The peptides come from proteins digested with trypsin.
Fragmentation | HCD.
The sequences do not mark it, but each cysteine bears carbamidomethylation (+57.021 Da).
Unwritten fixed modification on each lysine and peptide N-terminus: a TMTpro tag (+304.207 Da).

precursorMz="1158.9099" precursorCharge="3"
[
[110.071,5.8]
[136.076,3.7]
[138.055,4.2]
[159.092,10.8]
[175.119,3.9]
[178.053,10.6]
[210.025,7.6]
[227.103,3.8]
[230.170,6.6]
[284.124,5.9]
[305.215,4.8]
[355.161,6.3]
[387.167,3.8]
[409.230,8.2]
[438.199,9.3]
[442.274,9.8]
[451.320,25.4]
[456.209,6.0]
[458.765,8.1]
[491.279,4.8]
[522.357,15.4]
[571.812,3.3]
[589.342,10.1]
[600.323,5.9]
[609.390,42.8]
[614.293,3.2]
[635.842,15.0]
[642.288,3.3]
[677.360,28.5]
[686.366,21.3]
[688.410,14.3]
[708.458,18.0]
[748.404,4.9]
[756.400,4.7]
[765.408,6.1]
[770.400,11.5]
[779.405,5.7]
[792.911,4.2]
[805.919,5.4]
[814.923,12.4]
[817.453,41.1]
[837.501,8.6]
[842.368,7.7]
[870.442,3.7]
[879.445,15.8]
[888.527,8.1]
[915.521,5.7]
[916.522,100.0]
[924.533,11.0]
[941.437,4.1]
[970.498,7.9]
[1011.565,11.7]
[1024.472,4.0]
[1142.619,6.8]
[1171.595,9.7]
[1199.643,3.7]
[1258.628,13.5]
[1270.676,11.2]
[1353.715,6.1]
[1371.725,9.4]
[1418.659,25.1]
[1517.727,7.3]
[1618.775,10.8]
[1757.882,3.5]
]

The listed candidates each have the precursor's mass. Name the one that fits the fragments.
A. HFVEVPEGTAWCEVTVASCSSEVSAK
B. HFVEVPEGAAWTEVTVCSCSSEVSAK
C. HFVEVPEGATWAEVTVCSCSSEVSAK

Final answer: C, HFVEVPEGATWAEVTVCSCSSEVSAK. Counting the matched b and y ions gives 27 for A, 28 for B and 31 for C.

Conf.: 99%
Peak annotations:
m/z 916.522: b5
m/z 609.390: y3
m/z 817.453: b4
m/z 677.360: b10-H2O++
m/z 451.320: y1
m/z 1418.659: y10
m/z 686.366: b10++
m/z 708.458: y4
m/z 879.445: b13++
m/z 522.357: y2
m/z 635.842: b9++
m/z 688.410: b3
m/z 1258.628: y9
m/z 814.923: b12++
m/z 1011.565: y7
m/z 770.400: b11-H2O++
m/z 1270.676: b9
m/z 924.533: y6
m/z 1618.775: y12
m/z 159.092: imm. W
m/z 589.342: b2
m/z 442.274: b1
m/z 1171.595: y8
m/z 1371.725: b10
m/z 837.501: y5
m/z 409.230: b4++
m/z 888.527: a5
m/z 458.765: b5++
m/z 970.498: b15-H2O++
m/z 1517.727: y11
m/z 1142.619: b7
m/z 355.161: internal-PEGA
m/z 1353.715: b10-H2O
m/z 456.209: internal-PEGAT
m/z 284.124: internal-PEG
m/z 600.323: b8++
m/z 110.071: imm. H
m/z 779.405: b11++
m/z 805.919: b12-H2O++
m/z 305.215: tag ion
m/z 227.103: internal-PE
m/z 387.167: internal-WAE
m/z 1199.643: b8
m/z 870.442: b13-H2O++
m/z 1757.882: b13
m/z 571.812: b7++
m/z 642.288: internal-PEGATW